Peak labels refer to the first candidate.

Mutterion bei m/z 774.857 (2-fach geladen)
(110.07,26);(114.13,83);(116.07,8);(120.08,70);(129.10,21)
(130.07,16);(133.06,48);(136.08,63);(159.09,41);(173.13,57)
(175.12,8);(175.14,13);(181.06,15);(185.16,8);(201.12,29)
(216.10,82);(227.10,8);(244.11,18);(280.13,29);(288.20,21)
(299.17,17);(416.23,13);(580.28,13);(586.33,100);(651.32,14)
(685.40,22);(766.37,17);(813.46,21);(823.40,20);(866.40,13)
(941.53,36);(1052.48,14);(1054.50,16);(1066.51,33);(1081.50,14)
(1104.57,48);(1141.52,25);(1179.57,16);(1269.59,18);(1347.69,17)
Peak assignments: 216.10 (b2), 120.08 (immonium F), 133.06 (y1), 280.13 (y2), 110.07 (immonium H), 1141.52 (b10), 1269.59 (b11), 866.40 (b8)
Peptide matches:
#1 SQLDDVHAFQQFN (prob. 0.70)
#2 something unlisted (prob. 0.30)

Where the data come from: The sample under study is from Mus musculus. The protease here was trypsin. MS used: Q Exactive.